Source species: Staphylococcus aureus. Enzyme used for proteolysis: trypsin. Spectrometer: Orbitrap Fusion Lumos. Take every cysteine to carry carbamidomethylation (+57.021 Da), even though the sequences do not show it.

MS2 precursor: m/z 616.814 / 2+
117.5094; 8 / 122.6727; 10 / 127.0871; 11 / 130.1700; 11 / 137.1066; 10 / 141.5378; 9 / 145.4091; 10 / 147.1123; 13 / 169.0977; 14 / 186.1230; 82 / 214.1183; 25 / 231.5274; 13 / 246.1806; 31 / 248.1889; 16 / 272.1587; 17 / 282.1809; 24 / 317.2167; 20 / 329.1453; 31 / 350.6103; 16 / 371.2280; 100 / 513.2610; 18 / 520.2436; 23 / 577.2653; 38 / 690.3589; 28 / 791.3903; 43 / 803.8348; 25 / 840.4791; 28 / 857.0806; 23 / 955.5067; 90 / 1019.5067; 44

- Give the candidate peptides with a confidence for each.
  NVDITLGPEM(ox)K
Match confidence: secure

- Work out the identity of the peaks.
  {"147.1123": "y1", "186.1230": "a2", "214.1183": "b2", "272.1587": "internal TLG", "329.1453": "b3", "520.2436": "y4", "577.2653": "y5", "791.3903": "y7", "840.4791": "y8-CH4SO", "955.5067": "y9-CH4SO", "1019.5067": "y9"}

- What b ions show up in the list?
  b2 and b3.